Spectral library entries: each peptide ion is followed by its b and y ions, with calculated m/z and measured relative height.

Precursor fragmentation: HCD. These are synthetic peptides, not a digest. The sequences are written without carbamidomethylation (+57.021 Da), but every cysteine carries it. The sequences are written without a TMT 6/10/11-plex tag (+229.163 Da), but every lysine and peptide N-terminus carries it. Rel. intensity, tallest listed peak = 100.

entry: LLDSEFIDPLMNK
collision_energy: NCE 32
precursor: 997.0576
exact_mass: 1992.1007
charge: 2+
ions:
  - [343.254, 22, "b1"]
  - [376.276, 30, "y1"]
  - [456.338, 15, "b2"]
  - [490.319, 22, "y2"]
  - [571.365, 41, "b3"]
  - [621.359, 11, "y3"]
  - [658.397, 4, "b4"]
  - [787.440, 19, "b5"]
  - [831.496, 100, "y5"]
  - [934.508, 19, "b6"]
  - [946.523, 15, "y6"]
  - [1047.592, 15, "b7"]
  - [1059.607, 7, "y7"]
  - [1162.619, 70, "b8"]
  - [1206.675, 7, "y8"]
  - [1372.756, 4, "b10"]
  - [1422.750, 15, "y10"]
  - [1537.777, 4, "y11"]
  - [1650.861, 7, "y12"]

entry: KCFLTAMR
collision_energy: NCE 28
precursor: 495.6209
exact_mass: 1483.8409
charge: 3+
ions:
  - [175.119, 98, "y1"]
  - [294.218, 10, "b1²⁺"]
  - [306.159, 2, "y2"]
  - [374.233, 18, "b2²⁺"]
  - [447.767, 32, "b3²⁺"]
  - [478.244, 15, "y4"]
  - [504.309, 25, "b4²⁺"]
  - [554.833, 75, "b5²⁺"]
  - [590.352, 100, "b6²⁺"]
  - [591.328, 27, "y5"]
  - [655.872, 43, "b7²⁺"]
  - [738.397, 10, "y6"]
  - [898.427, 22, "y7"]

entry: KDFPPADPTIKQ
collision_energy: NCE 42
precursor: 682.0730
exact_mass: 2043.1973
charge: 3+
ions:
  - [147.076, 7, "y1"]
  - [294.218, 5, "b1²⁺"]
  - [351.731, 100, "b2²⁺"]
  - [425.265, 17, "b3²⁺"]
  - [473.792, 18, "b4²⁺"]
  - [501.295, 1, "y7²⁺"]
  - [504.334, 21, "y2"]
  - [522.318, 2, "b5²⁺"]
  - [557.837, 2, "b6²⁺"]
  - [587.428, 6, "b1"]
  - [615.350, 13, "b7²⁺"]
  - [617.418, 7, "y3"]
  - [702.455, 22, "b2"]
  - [718.466, 5, "y4"]
  - [815.519, 26, "y5"]
  - [849.523, 6, "b3"]
  - [930.546, 2, "y6"]
  - [1001.583, 2, "y7"]
  - [1098.636, 2, "y8"]
  - [1195.688, 1, "y9"]
  - [1229.693, 3, "b7"]

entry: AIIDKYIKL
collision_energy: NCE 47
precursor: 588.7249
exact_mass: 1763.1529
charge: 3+
ions:
  - [301.207, 100, "b1"]
  - [414.291, 67, "b2"]
  - [489.360, 37, "y2"]
  - [500.334, 10, "b5²⁺"]
  - [527.375, 18, "b3"]
  - [561.886, 12, "y5²⁺"]
  - [581.865, 10, "b6²⁺"]
  - [602.444, 16, "y3"]
  - [619.400, 3, "y6²⁺"]
  - [638.407, 2, "b7²⁺"]
  - [642.402, 47, "b4"]
  - [675.942, 3, "y7²⁺"]
  - [732.484, 2, "y8²⁺"]
  - [765.507, 11, "y4"]
  - [999.660, 1, "b5"]
  - [1122.765, 2, "y5"]
  - [1237.792, 1, "y6"]

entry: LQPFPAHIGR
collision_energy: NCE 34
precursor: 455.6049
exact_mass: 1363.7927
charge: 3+
ions:
  - [175.119, 4, "y1"]
  - [232.140, 4, "y2"]
  - [241.645, 9, "y4²⁺"]
  - [277.164, 2, "y5²⁺"]
  - [325.690, 9, "y6²⁺"]
  - [343.254, 13, "b1"]
  - [345.224, 8, "y3"]
  - [471.313, 100, "b2"]
  - [482.283, 12, "y4"]
  - [553.320, 11, "y5"]
  - [568.366, 2, "b3"]
  - [650.373, 57, "y6"]
  - [715.434, 8, "b4"]
  - [797.442, 2, "y7"]
  - [883.524, 2, "b6"]
  - [894.494, 1, "y8"]

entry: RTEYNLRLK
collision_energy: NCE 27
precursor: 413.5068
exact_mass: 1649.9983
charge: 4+
ions:
  - [193.639, 16, "b1²⁺"]
  - [244.163, 4, "b2²⁺"]
  - [245.184, 6, "y2²⁺"]
  - [308.684, 30, "b3²⁺"]
  - [323.234, 7, "y3²⁺"]
  - [376.276, 83, "y1"]
  - [379.776, 28, "y4²⁺"]
  - [388.223, 79, "b7³⁺"]
  - [390.216, 9, "b4²⁺"]
  - [422.585, 3, "y8³⁺"]
  - [425.917, 11, "b8³⁺"]
  - [436.798, 74, "y5²⁺"]
  - [447.238, 100, "b5²⁺"]
  - [489.360, 65, "y2"]
  - [503.780, 35, "b6²⁺"]
  - [518.329, 84, "y6²⁺"]
  - [582.851, 13, "y7²⁺"]
  - [633.374, 9, "y8²⁺"]

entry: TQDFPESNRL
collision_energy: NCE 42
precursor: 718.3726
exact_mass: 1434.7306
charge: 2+
ions:
  - [288.203, 5, "y2"]
  - [331.218, 19, "b1"]
  - [402.246, 4, "y3"]
  - [459.276, 13, "b2"]
  - [489.278, 20, "y4"]
  - [574.303, 100, "b3"]
  - [618.321, 2, "y5"]
  - [652.825, 4, "b9²⁺"]
  - [715.373, 14, "y6"]
  - [721.372, 34, "b4"]
  - [818.425, 3, "b5"]
  - [862.442, 40, "y7"]
  - [947.467, 7, "b6"]
  - [977.469, 3, "y8"]
  - [1034.499, 2, "b7"]
  - [1105.527, 3, "y9"]
  - [1148.542, 4, "b8"]

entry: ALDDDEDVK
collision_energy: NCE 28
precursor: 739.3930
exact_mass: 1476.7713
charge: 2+
ions:
  - [301.207, 16, "b1"]
  - [376.276, 28, "y1"]
  - [414.291, 13, "b2"]
  - [475.344, 100, "y2"]
  - [529.318, 43, "b3"]
  - [590.371, 9, "y3"]
  - [644.345, 43, "b4"]
  - [719.414, 39, "y4"]
  - [759.372, 42, "b5"]
  - [834.441, 36, "y5"]
  - [888.415, 8, "b6"]
  - [949.468, 37, "y6"]
  - [1003.442, 62, "b7"]
  - [1064.495, 9, "y7"]
  - [1102.510, 12, "b8"]
  - [1177.579, 9, "y8"]

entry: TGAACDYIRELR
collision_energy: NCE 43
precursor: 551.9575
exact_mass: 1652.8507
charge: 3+
ions:
  - [175.119, 96, "y1"]
  - [288.203, 96, "y2"]
  - [331.218, 15, "b1"]
  - [343.719, 6, "y5²⁺"]
  - [388.239, 32, "b2"]
  - [417.246, 30, "y3"]
  - [425.251, 82, "y6²⁺"]
  - [459.276, 100, "b3"]
  - [482.764, 3, "y7²⁺"]
  - [530.314, 60, "b4"]
  - [562.779, 3, "y8²⁺"]
  - [573.347, 2, "y4"]
  - [598.298, 3, "y9²⁺"]
  - [619.313, 14, "b9²⁺"]
  - [633.817, 2, "y10²⁺"]
  - [662.327, 16, "y11²⁺"]
  - [683.835, 8, "b10²⁺"]
  - [690.344, 10, "b5"]
  - [740.377, 6, "b11²⁺"]
  - [805.371, 58, "b6"]
  - [849.494, 4, "y6"]
  - [968.435, 9, "b7"]
  - [1081.519, 3, "b8"]

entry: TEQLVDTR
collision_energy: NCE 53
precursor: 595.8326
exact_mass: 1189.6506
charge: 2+
ions:
  - [175.119, 50, "y1"]
  - [276.167, 100, "y2"]
  - [331.218, 13, "b1"]
  - [391.194, 1, "y3"]
  - [460.260, 23, "b2"]
  - [588.319, 19, "b3"]
  - [701.403, 2, "b4"]